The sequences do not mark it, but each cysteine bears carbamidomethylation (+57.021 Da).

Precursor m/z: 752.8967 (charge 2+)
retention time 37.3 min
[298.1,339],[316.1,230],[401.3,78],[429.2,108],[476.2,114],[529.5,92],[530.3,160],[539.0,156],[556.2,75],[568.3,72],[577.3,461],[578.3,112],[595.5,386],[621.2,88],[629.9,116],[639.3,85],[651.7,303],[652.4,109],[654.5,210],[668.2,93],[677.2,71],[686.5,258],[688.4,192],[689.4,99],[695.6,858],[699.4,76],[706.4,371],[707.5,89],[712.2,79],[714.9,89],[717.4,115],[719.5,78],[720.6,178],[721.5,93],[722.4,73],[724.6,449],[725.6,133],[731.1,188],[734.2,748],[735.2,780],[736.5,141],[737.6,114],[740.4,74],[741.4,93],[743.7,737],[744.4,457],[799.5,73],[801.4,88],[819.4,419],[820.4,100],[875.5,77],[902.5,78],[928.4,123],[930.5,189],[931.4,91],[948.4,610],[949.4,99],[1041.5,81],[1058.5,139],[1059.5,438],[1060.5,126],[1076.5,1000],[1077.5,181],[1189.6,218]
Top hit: DSLIQELETSNKK
Confidence: 0.99
Alternatives: none
Modified residues: none; Monoisotopic mass: 1503.7781 Da; Precursor neutral mass: 1503.779 Da
Fragment assignments: 298.1 -> b3-H2O; 316.1 -> b3; 429.2 -> b4; 476.2 -> y4; 539.0 -> y9++; 577.3 -> y5; 578.3 -> y5 13C; 595.5 -> y10++; 668.2 -> b6-H2O; 688.4 -> y6-H2O; 689.4 -> y6-H2O 13C; 695.6 -> y12++; 706.4 -> y6; 707.5 -> y6 13C; 743.7 -> prec-H2O++; 799.5 -> b7; 801.4 -> y7-H2O; 819.4 -> y7; 820.4 -> y7 13C; 928.4 -> b8; 930.5 -> y8-H2O; 948.4 -> y8; 949.4 -> y8 13C; 1058.5 -> y9-H2O; 1076.5 -> y9; 1077.5 -> y9 13C; 1189.6 -> y10

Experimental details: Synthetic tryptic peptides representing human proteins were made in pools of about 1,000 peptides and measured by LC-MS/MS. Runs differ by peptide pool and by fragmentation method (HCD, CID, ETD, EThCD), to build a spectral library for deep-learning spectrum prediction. Sample conditions: run type: standard; material: synthetic tryptic peptide pool. The instrument was Orbitrap Fusion ETD, and the fragmentation method was CID. Fragment masses are of low resolution, good to about 0.5 m/z. Material: synthetic peptides.